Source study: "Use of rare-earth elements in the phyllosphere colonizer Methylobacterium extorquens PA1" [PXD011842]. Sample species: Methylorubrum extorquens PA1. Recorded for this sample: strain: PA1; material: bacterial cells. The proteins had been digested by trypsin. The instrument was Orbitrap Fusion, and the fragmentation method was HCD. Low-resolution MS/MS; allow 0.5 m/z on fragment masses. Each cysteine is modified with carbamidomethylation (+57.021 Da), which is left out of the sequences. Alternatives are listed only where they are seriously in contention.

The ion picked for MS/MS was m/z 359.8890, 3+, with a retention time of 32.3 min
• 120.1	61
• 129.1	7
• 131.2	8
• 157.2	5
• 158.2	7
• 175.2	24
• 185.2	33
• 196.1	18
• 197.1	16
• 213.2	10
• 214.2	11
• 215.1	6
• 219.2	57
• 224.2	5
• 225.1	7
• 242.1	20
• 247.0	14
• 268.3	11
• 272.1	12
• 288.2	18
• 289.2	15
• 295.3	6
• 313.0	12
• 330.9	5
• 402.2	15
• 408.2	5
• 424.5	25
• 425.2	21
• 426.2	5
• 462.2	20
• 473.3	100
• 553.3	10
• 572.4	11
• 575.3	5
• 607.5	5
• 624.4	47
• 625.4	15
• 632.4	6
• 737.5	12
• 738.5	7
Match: VLQIAQHLR (secure)
Mods: none | Molecular formula: C48H84N16O12 | Error: -0.3 ppm | Share of listed intensity explained: 33% | Cleavages seen: 7 of 8 | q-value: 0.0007 | Observed mass: 1076.645 Da | Residues whose order the peaks leave open: V1-L2
Peak labels: 157.2 -> y_1-H2O; 158.2 -> y_1-NH3; 175.2 -> y_1; 185.2 -> a_2 or y_4³⁺; 213.2 -> b_2; 288.2 -> y_2; 313.0 -> y_5²⁺; 408.2 -> y_3-NH3; 425.2 -> y_3; 426.2 -> y_3+i; 553.3 -> y_4; 624.4 -> y_5; 625.4 -> y_5+i; 737.5 -> y_6; 738.5 -> y_6+i